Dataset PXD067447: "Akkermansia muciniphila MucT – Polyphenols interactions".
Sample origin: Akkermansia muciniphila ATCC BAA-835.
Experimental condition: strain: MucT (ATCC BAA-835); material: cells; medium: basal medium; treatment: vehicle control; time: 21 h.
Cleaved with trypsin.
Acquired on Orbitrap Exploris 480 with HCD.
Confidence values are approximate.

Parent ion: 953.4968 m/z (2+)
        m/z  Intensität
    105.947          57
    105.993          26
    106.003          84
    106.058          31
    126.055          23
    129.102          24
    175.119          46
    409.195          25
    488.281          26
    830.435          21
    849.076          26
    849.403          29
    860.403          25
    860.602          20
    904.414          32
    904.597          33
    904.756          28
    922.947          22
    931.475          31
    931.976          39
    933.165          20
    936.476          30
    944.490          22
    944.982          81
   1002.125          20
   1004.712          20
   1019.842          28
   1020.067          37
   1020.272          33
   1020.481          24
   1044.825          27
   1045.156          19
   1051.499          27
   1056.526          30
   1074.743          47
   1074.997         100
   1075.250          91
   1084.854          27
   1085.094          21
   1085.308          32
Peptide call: HRDNILTPEAAAELAER, 0.90
Mods: none; Explained intensity: 18%; Bond coverage: 5 of 16; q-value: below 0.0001; From protein: Bifunctional protein HldE (hldE, B2UNE1); Species: Akkermansia muciniphila
Fragment annotation:
m/z 175.119: y1
m/z 409.195: b3
m/z 488.281: y4
m/z 830.435: y8
m/z 944.490: p-H2O(2+)
m/z 944.982: p-NH3(2+)
m/z 1056.526: y10